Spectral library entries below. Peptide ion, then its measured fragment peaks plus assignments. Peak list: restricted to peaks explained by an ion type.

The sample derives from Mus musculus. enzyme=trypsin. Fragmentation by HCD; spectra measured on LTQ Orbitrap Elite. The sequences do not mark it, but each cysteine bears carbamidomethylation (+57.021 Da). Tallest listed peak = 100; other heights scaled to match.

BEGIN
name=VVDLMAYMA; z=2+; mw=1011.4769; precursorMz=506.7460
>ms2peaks
136.075,100.0 imm. Y
171.149,45.5 a2
199.144,13.5 b2
203.084,8.0 y2-H2O
221.095,46.8 y2
314.171,39.1 b3
316.169,11.3 int(LMA)
328.188,20.8 int(VDL)
360.159,47.8 int(DLM)
366.150,16.3 y3-H2O
427.255,14.5 b4
431.196,45.8 int(DLMA)
459.227,9.8 int(VDLM)
558.290,10.0 b5
629.330,11.8 b6
END
Confidence: confident

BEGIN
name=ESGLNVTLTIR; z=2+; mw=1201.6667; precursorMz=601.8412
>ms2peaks
158.092,9.0 y1-NH3
175.118,41.0 y1
189.087,9.4 a2
199.071,17.2 b2-H2O
217.082,8.8 b2
274.102,19.9 b3
285.158,12.8 int(GLN)
288.202,12.0 y2
369.176,12.3 b4-H2O
389.252,13.2 y3
484.209,11.5 b5-NH3
502.336,33.9 y4
582.291,8.8 b6-H2O
702.452,52.0 y6
799.475,16.1 y7-NH3
816.496,100.0 y7
986.600,28.4 y9
END
Confidence: confident

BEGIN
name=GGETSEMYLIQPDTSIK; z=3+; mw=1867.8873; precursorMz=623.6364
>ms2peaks
115.050,6.3 b2
129.102,5.1 y1-H2O
130.086,4.6 y1-NH3
136.075,19.9 imm. Y
147.112,8.7 y1
171.076,5.9 int(TS-H2O)
185.092,2.7 int(PD-CO)
187.071,3.9 int(GE)
189.086,3.6 int(TS)
213.086,9.5 int(PD)
217.082,6.8 int(SE)
231.098,3.3 int(ET)
242.149,7.6 int(IQ)
244.092,6.9 b3
249.159,4.5 int(YL-CO)
260.196,5.2 y2
261.091,2.7 int(EM)
267.115,4.9 int(MY-CO)
277.154,3.5 int(YL)
295.111,4.7 int(MY)
300.119,5.9 int(ETS-H2O)
314.134,8.1 int(PDT)
318.129,3.2 int(ETS)
327.129,2.7 b4-H2O
330.682,7.5 y6(2+)
345.140,5.3 b4
347.229,8.8 y3
348.122,6.5 int(SEM)
385.706,7.5 y7-H2O(2+)
401.166,9.2 int(PDTS)
408.196,3.4 int(MYL)
448.277,19.6 y4
449.169,3.0 int(TSEM)
514.251,4.1 int(PDTSI)
543.203,4.8 b6-H2O
561.215,3.4 b6
563.303,9.2 y5
660.356,100.0 y6
674.248,6.5 b7-H2O
692.256,6.0 b7
770.403,14.9 y7-H2O
771.390,38.6 y7-NH3
788.413,12.0 y7
837.311,9.7 b8-H2O
855.319,8.7 b8
901.498,16.6 y8
950.392,9.2 b9-H2O
968.401,6.0 b9
1014.580,8.1 y9
1177.641,3.3 y10
END
Confidence: confident

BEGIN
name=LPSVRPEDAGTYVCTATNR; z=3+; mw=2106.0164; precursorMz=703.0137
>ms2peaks
133.043,5.3 imm. C(cam)
136.075,53.2 imm. Y
155.081,4.6 int(TA-H2O)
173.092,6.5 int(TA)
175.118,10.9 y1
183.147,6.6 a2
211.144,6.7 b2
262.087,4.9 int(CT)
342.131,4.4 int(PED)
361.665,5.2 y6(2+)
390.209,8.7 y3
461.247,16.7 y4
562.294,42.7 y5
705.298,5.8 y6-NH3
722.326,100.0 y6
821.396,50.8 y7
894.467,6.5 b8
948.949,10.4 y17(2+)
984.456,22.3 y8
997.478,14.4 y18(2+)
1022.527,12.2 b10
1095.574,5.4 a11
1105.565,17.0 b11-H2O
1123.575,20.2 b11
1286.640,10.8 b12
END
Confidence: confident